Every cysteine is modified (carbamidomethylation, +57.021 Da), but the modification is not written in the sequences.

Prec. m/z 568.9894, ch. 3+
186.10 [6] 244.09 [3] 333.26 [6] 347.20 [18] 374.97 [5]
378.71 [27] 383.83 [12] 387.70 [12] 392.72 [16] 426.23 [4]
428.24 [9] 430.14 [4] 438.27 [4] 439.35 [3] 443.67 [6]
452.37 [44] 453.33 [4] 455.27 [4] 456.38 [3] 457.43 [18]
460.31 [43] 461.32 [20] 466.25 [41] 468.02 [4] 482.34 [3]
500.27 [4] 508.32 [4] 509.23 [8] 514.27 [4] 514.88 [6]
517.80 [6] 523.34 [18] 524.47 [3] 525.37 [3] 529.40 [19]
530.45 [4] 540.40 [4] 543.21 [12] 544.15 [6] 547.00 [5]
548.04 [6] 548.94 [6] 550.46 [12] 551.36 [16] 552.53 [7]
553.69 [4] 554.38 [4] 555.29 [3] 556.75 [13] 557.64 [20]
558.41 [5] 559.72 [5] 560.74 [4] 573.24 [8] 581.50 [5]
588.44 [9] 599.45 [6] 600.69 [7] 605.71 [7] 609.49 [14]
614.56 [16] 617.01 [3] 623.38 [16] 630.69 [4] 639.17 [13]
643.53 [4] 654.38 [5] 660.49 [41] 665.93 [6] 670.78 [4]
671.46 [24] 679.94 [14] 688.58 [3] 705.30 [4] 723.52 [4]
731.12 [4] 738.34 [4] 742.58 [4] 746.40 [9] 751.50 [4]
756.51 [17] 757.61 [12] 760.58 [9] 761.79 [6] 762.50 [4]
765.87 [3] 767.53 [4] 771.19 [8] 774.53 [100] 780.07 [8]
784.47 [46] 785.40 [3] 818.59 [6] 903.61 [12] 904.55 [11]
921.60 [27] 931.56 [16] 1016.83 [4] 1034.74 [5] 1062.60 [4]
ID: GKELDQLFNSILSLK - 99%
Elemental formula: C77H129N19O24; Intensity explained: 54%; Bond coverage: 11 of 14; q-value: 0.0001; Precursor neutral mass: 1703.946 Da; Order taken from the database: G1-K2, E3-L4, S10-I11
Annotation: 347.20 = y3; 460.31 = y4; 660.49 = y6; 774.53 = y7; 387.70 = y7^2+; 921.60 = y8; 1034.74 = y9; 760.58 = y13^2+; 186.10 = b2; 428.24 = b4; 543.21 = b5; 784.47 = b7; 392.72 = b7^2+; 931.56 = b8; 466.25 = b8^2+; 523.34 = b9^2+; 623.38 = b11^2+; 679.94 = b12^2+; 723.52 = b13^2+; 780.07 = b14^2+; 452.37 = y8-18^2+; 525.37 = b5-18; 654.38 = b6-17; 383.83 = b7-18^2+; 457.43 = b8-18^2+; 614.56 = b11-18^2+; 756.51 = y7-18 or a7; 785.40 = b7 isotope

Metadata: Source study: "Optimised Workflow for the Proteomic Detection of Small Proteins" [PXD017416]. Organism: Bacillus subtilis subsp. subtilis str. 168. Conditions of this sample: strain: 168 trp+; material: cells; extract: trypsin digest; method: LTQ Orbitrap Elite, CID. Digestion protease: trypsin. These are CID spectra. Fragment tolerance: 0.5 m/z.